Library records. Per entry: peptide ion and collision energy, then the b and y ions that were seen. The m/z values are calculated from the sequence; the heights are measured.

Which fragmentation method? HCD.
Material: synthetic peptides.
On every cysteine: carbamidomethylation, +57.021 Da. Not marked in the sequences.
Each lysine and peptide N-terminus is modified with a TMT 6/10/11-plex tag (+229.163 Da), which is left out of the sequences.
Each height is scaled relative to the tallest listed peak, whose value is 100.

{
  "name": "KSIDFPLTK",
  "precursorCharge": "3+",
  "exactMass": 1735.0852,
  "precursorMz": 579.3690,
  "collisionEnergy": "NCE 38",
  "mz": [294.218, 337.734, 344.234, 376.276, 394.276, 451.789, 477.323, 525.323, 573.850, 587.428, 590.407, 630.392, 674.460, 680.916, 687.460, 834.529, 902.571, 949.556, 1049.640, 1149.672],
  "intensity": [3, 6, 5, 8, 6, 100, 18, 16, 8, 2, 10, 5, 1, 1, 23, 13, 9, 3, 3, 1],
  "ann": ["b1++", "b2++", "y4++", "y1", "b3++", "b4++", "y2", "b5++", "b6++", "b1", "y3", "b7++", "b2", "b8++", "y4", "y5", "b4", "y6", "b5", "y8"]
}

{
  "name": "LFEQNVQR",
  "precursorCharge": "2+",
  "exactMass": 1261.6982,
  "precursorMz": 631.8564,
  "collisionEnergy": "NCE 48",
  "mz": [175.119, 303.178, 343.254, 402.246, 490.323, 516.289, 619.365, 644.347, 747.424, 773.390, 861.467, 920.458],
  "intensity": [100, 17, 77, 10, 67, 10, 70, 17, 37, 8, 22, 13],
  "ann": ["y1", "y2", "b1", "y3", "b2", "y4", "b3", "y5", "b4", "y6", "b5", "y7"]
}

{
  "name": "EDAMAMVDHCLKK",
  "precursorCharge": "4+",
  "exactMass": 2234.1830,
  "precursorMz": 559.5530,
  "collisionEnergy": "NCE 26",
  "mz": [367.270, 376.276, 381.907, 420.250, 423.812, 453.272, 474.240, 496.953, 503.828, 520.632, 545.277, 572.357, 587.991, 615.278, 629.871, 676.317, 679.405, 744.925, 747.354, 780.444, 878.395, 1092.490],
  "intensity": [15, 15, 69, 23, 31, 23, 8, 15, 69, 15, 23, 69, 8, 15, 100, 23, 54, 23, 69, 15, 46, 31],
  "ann": ["y2++", "y1", "y5+++", "y6+++", "y3++", "y7+++", "b2", "y8+++", "y4++", "y9+++", "b3", "y5++", "y11+++", "b9++", "y6++", "b4", "y7++", "y8++", "b5", "y9++", "b6", "b8"]
}

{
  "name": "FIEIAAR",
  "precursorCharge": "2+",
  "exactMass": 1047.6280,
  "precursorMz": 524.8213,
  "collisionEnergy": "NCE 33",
  "mz": [175.119, 246.156, 317.193, 377.239, 430.277, 490.323, 559.320, 619.365, 672.404, 732.449, 803.486, 874.524],
  "intensity": [100, 5, 4, 37, 50, 24, 18, 96, 36, 68, 74, 45],
  "ann": ["y1", "y2", "y3", "b1", "y4", "b2", "y5", "b3", "y6", "b4", "b5", "b6"]
}

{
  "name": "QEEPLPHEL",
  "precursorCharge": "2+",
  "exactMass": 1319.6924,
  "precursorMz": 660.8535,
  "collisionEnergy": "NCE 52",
  "mz": [132.102, 358.229, 398.203, 487.271, 616.314, 713.367, 826.451],
  "intensity": [3, 61, 7, 85, 100, 27, 8],
  "ann": ["y1", "b1", "y3", "b2", "b3", "b4", "b5"]
}

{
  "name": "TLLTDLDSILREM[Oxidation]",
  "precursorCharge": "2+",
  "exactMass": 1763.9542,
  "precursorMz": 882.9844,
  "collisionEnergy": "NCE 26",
  "mz": [166.053, 295.096, 331.218, 444.302, 451.197, 557.386, 564.281, 658.434, 677.365, 735.940, 764.397, 773.461, 800.461, 879.424, 886.545, 992.508, 1001.572, 1088.604, 1107.535, 1208.583, 1314.772, 1321.667, 1434.751],
  "intensity": [3, 6, 30, 33, 7, 36, 5, 11, 4, 19, 100, 87, 29, 7, 9, 42, 72, 5, 4, 11, 7, 5, 6],
  "ann": ["y1", "y2", "b1", "b2", "y3", "b3", "y4", "b4", "y5", "b11++", "y6", "b5", "b12++", "y7", "b6", "y8", "b7", "b8", "y9", "y10", "b10", "y11", "y12"]
}

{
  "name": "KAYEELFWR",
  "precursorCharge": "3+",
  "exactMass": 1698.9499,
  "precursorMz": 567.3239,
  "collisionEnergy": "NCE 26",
  "mz": [175.119, 294.218, 329.736, 361.198, 411.268, 475.789, 508.267, 540.310, 596.853, 621.351, 670.387, 750.393, 763.426, 879.436, 1042.499, 1113.536, 1192.698],
  "intensity": [36, 13, 13, 4, 20, 23, 3, 47, 56, 19, 100, 12, 19, 10, 8, 10, 2],
  "ann": ["y1", "b1++", "b2++", "y2", "b3++", "b4++", "y3", "b5++", "b6++", "y4", "b7++", "y5", "b8++", "y6", "y7", "y8", "b6"]
}

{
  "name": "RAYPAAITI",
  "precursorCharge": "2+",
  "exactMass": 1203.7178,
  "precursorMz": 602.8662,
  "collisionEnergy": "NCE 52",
  "mz": [132.102, 233.150, 359.216, 386.271, 394.734, 430.253, 457.308, 620.372, 717.424, 788.462, 859.499],
  "intensity": [35, 27, 100, 47, 56, 8, 12, 23, 18, 48, 12],
  "ann": ["y1", "y2", "b4++", "b1", "b5++", "b6++", "b2", "b3", "b4", "b5", "b6"]
}

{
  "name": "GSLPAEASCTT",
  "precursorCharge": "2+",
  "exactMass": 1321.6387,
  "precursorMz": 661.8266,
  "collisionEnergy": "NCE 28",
  "mz": [120.066, 221.113, 374.224, 381.144, 468.176, 487.308, 539.213, 655.398, 668.256, 784.440, 836.345, 855.477, 942.509, 1102.540],
  "intensity": [7, 49, 8, 24, 5, 100, 3, 64, 2, 97, 8, 78, 81, 31],
  "ann": ["y1", "y2", "b2", "y3", "y4", "b3", "y5", "b5", "y6", "b6", "y8", "b7", "b8", "b9"]
}

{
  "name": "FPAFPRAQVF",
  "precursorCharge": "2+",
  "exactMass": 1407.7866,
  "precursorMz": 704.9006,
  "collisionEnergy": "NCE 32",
  "mz": [166.086, 265.155, 377.239, 473.279, 474.291, 508.798, 516.785, 545.328, 572.827, 622.361, 692.397, 717.404, 864.473, 935.510, 1032.562],
  "intensity": [3, 3, 83, 10, 2, 3, 2, 8, 11, 16, 32, 9, 4, 4, 100],
  "ann": ["y1", "y2", "b1", "b6++", "b2", "b7++", "y9++", "b3", "b8++", "b9++", "b4", "y6", "y7", "y8", "y9"]
}